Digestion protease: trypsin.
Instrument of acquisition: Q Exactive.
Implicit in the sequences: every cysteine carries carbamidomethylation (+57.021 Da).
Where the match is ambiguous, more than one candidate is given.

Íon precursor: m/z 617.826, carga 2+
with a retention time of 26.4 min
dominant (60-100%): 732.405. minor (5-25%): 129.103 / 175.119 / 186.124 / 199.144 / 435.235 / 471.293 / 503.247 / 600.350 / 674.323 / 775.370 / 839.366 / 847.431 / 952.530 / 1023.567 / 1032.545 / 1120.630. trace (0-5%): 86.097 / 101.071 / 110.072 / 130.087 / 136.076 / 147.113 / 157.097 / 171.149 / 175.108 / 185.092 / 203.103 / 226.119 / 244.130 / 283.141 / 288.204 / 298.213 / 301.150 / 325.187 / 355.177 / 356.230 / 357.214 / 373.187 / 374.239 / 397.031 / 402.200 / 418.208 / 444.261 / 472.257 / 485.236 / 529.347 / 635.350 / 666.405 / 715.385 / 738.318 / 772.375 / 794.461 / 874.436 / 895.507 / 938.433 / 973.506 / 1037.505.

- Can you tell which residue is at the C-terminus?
  Arginine, i.e. R.

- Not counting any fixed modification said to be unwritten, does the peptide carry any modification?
  No, none.

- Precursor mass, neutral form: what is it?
  It is 1233.637 Da, since (m/z − 1.00728) × 2 gives that value.

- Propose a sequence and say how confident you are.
  TTGKDPSIPYR
Match confidence: firm

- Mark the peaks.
  86.097 -> immonium L/I | 136.076 -> immonium Y | 175.108 -> a2 | 175.119 -> y1 | 185.092 -> b2-H2O | 186.124 -> internal GK | 203.103 -> b2 | 244.130 -> internal KD | 301.150 -> internal GKD | 402.200 -> internal TGKD | 418.208 -> y3-NH3 | 435.235 -> y3 | 485.236 -> b5-H2O | 503.247 -> b5 | 635.350 -> y5 | 732.405 -> y6 | 847.431 -> y7 | 1032.545 -> y9
Probable second peptide in the scan: IPAGTQHGALIR (2+), giving 288.204 -> y2 | 529.347 -> y5 | 666.405 -> y6 | 794.461 -> y7 | 895.507 -> y8 | 952.530 -> y9 | 1023.567 -> y10 | 1120.630 -> y11